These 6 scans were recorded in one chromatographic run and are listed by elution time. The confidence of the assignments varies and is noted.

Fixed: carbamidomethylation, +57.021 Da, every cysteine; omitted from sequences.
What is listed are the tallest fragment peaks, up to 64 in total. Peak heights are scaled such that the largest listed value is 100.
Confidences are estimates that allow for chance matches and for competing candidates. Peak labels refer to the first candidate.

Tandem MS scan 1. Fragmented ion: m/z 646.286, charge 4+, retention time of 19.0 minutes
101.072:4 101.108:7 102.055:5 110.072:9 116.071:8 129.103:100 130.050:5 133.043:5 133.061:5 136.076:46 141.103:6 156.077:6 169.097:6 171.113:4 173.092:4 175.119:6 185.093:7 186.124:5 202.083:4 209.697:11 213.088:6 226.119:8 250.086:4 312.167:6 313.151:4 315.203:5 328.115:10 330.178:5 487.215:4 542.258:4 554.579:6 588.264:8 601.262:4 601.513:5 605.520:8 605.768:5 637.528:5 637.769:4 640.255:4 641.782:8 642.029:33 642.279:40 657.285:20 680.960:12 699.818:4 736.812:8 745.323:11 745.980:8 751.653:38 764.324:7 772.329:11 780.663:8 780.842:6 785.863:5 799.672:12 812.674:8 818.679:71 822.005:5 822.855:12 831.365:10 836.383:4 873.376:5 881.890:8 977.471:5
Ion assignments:
| m/z | ion |
|---|---|
| 101.108 | a1 |
| 133.043 | Imm-C(cam) |
| 136.076 | Imm-Y |
| 169.097 | b2-NH3 |
| 173.092 | TA internal |
| 185.093 | SP internal |
| 186.124 | b2 |
| 202.083 | GGS internal |
| 213.088 | PD internal |
| 226.119 | b3-NH3 |
| 312.167 | b4-H2O |
| 313.151 | b4-NH3 |
| 328.115 | PDD internal |
| 330.178 | b4 |
| 542.258 | b6 |
| 554.579 | y15 3+ |
| 588.264 | y16 3+ |
| 640.255 | b7-NH3 |
| 641.782 | precursor-H2O 4+ |
| 642.029 | precursor-NH3 4+ |
| 642.279 | precursor-NH3 4+ isotope |
| 657.285 | b7 |
| 680.960 | y18 3+ |
| 736.812 | y13-NH3 2+ |
| 745.323 | y13 2+ |
| 751.653 | y20 3+ |
| 772.329 | y14-NH3 2+ |
| 780.663 | y21 3+ |
| 780.842 | y14 2+ |
| 799.672 | y22 3+ |
| 818.679 | y23 3+ |
| 822.855 | y15-NH3 2+ |
| 831.365 | y15 2+ |
| 873.376 | y16-NH3 2+ |
| 881.890 | y16 2+ |
Top candidate: KGGSPDDYTTAGSCSRCRSRGSGY [probable]

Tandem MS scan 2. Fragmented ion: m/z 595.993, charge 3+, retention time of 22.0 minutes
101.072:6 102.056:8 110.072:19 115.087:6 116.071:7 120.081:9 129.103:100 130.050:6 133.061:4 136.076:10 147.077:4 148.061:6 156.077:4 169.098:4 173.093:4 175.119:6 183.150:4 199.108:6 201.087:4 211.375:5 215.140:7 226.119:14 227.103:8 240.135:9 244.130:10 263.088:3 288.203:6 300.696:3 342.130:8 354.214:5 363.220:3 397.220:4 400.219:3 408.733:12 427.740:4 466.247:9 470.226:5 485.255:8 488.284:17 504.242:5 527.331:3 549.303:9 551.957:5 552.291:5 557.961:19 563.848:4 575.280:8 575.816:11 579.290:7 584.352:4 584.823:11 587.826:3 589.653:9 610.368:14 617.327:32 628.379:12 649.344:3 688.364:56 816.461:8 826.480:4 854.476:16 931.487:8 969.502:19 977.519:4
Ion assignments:
| m/z | ion |
|---|---|
| 102.056 | Imm-E |
| 173.093 | AE-CO internal |
| 199.108 | TP internal |
| 201.087 | AE internal |
| 215.140 | IT internal |
| 227.103 | PE internal |
| 244.130 | DK internal |
| 288.203 | y2 |
| 342.130 | PED internal |
| 354.214 | b6-H2O 2+ |
| 363.220 | b6 2+ |
| 397.220 | b3-NH3 |
| 400.219 | y3-NH3 |
| 408.733 | y7 2+ |
| 427.740 | b7 2+ |
| 466.247 | y8 2+ |
| 470.226 | PEDK internal |
| 485.255 | b8 2+ |
| 488.284 | y4 |
| 527.331 | b4 |
| 549.303 | b9 2+ |
| 575.816 | b10-H2O 2+ |
| 579.290 | y10 2+ |
| 584.823 | b10 2+ |
| 589.653 | precursor-H2O 3+ |
| 610.368 | b5-H2O |
| 617.327 | y5 |
| 628.379 | b5 |
| 649.344 | b11 2+ |
| 688.364 | y6 |
| 816.461 | y7 |
| 826.480 | a7 |
| 854.476 | b7 |
| 931.487 | y8 |
| 969.502 | b8 |
Top candidate: KREITPEDKAEAERL at M+1 [confident]

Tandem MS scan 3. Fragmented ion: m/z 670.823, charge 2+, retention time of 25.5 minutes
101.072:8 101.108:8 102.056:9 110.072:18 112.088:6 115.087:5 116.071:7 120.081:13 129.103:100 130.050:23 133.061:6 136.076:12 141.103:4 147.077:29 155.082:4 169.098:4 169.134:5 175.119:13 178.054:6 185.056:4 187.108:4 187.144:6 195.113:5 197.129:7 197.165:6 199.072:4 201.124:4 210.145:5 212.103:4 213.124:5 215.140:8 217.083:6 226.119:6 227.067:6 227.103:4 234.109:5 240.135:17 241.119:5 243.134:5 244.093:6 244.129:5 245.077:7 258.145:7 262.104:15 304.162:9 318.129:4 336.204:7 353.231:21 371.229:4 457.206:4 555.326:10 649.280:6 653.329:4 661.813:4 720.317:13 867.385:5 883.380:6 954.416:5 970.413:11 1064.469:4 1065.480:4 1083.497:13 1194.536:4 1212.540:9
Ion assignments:
| m/z | ion |
|---|---|
| 101.072 | Imm-Q |
| 101.108 | a1 |
| 102.056 | Imm-E |
| 120.081 | Imm-F |
| 130.050 | y1-NH3 |
| 147.077 | y1 |
| 226.119 | b2-H2O |
| 227.103 | b2-NH3 |
| 244.093 | y2-H2O |
| 244.129 | b2 |
| 245.077 | y2-NH3 |
| 262.104 | y2 |
| 661.813 | precursor-NH3 2+ |
| 1194.536 | y10-NH3 |
Top candidate: KDSFKETLEDQ at M+1 [likely]

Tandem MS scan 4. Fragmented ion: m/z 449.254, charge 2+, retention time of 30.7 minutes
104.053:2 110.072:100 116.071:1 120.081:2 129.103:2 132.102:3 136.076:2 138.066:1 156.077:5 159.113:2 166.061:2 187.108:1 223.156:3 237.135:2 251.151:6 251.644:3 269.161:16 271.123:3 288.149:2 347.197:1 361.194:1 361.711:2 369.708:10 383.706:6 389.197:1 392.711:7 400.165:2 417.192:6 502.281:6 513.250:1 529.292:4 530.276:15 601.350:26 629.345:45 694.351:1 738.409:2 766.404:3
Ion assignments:
| m/z | ion |
|---|---|
| 104.053 | Imm-M |
| 110.072 | Imm-H |
| 132.102 | y1 |
| 237.135 | VH internal |
| 251.151 | y2-H2O |
| 269.161 | y2 |
| 271.123 | b2-NH3 |
| 288.149 | b2 |
| 383.706 | b6 2+ |
| 389.197 | a3 |
| 400.165 | b3-NH3 |
| 417.192 | b3 |
| 502.281 | a4 |
| 513.250 | b4-NH3 |
| 530.276 | b4 |
| 601.350 | a5 |
| 629.345 | b5 |
| 738.409 | a6 |
| 766.404 | b6 |
Top candidate: MREIVHI [possible]; alternatively MREIVHL [possible]

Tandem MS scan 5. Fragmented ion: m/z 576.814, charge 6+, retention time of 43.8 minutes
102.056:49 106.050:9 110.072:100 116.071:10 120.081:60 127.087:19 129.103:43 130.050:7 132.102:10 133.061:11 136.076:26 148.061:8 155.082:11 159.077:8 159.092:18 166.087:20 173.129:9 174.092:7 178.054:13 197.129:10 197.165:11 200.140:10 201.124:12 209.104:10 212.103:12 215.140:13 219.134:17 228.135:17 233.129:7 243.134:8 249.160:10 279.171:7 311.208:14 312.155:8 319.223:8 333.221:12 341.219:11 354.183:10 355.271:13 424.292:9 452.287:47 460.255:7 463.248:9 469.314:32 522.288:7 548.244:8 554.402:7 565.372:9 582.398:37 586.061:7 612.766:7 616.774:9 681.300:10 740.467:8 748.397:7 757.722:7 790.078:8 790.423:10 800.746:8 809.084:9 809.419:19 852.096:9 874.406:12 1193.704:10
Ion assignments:
| m/z | ion |
|---|---|
| 102.056 | Imm-E |
| 106.050 | y1 |
| 110.072 | Imm-H |
| 201.124 | y2-H2O |
| 219.134 | y2 |
| 333.221 | b6-H2O 2+ |
| 341.219 | LIN internal |
| 355.271 | b3 |
| 452.287 | b4-NH3 |
| 463.248 | y9 2+ |
| 469.314 | b4 |
| 554.402 | a5 |
| 565.372 | b5-NH3 |
| 582.398 | b5 |
| 740.467 | b7 |
Top candidate: KLINLTGPNSIIGRSLVVHADTDDLGRGGHELS at M+1 [possible]

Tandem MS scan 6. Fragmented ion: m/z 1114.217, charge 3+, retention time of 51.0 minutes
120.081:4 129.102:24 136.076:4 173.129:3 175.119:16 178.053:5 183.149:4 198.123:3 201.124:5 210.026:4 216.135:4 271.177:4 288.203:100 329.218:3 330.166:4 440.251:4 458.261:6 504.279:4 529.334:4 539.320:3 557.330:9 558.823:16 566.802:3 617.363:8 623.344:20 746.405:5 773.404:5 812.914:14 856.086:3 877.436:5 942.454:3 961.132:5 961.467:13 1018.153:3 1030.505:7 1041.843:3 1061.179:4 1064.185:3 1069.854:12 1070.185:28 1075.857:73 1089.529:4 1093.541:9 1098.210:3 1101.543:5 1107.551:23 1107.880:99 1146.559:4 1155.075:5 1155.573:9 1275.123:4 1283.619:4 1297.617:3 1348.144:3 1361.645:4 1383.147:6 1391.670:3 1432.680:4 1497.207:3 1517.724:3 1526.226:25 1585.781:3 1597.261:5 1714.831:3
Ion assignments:
| m/z | ion |
|---|---|
| 136.076 | Imm-Y |
| 173.129 | SL-CO internal |
| 198.123 | b2-H2O |
| 201.124 | SL internal |
| 216.135 | b2 |
| 271.177 | y2-NH3 |
| 288.203 | y2 |
| 329.218 | b3 |
| 330.166 | SLE internal |
| 440.251 | b4-H2O |
| 458.261 | b4 |
| 504.279 | y4 |
| 529.334 | a5 |
| 539.320 | b5-H2O |
| 557.330 | b5 |
| 558.823 | y9 2+ |
| 617.363 | y5 |
| 623.344 | y10 2+ |
| 746.405 | y6 |
| 773.404 | b7 |
| 812.914 | y13 2+ |
| 877.436 | y14 2+ |
| 1030.505 | b9 |
| 1041.843 | y26 3+ |
| 1101.543 | b10 |
| 1107.551 | precursor-H2O 3+ |
| 1107.880 | precursor-NH3 3+ |
| 1146.559 | y19-NH3 2+ |
| 1155.075 | y19 2+ |
| 1155.573 | y19 2+ isotope |
| 1283.619 | y21 2+ |
| 1348.144 | y22 2+ |
| 1361.645 | b23 2+ |
| 1383.147 | y23-NH3 2+ |
| 1391.670 | y23 2+ |
| 1432.680 | y24-NH3 2+ |
| 1497.207 | y25-NH3 2+ |
| 1517.724 | b26-NH3 2+ |
| 1526.226 | b26 2+ |
| 1585.781 | b14 |
| 1597.261 | y27-NH3 2+ |
| 1714.831 | b15 |
Top candidate: KSLEVSEQEAAQREESYEETIRELTDRL at M+2 [confident]

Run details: Species sampled: Macrostomum lignano. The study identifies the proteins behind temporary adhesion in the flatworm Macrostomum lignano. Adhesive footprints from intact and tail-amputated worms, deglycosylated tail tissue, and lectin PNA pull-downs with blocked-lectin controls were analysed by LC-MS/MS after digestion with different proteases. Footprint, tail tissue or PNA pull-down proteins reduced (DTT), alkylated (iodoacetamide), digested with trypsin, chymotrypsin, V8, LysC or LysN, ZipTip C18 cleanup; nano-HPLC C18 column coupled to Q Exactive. Sample conditions: strain: DV1; material: tail tissue; extract: deglycosylated. Protease used: Lys-N. Acquisition: HCD on Q Exactive.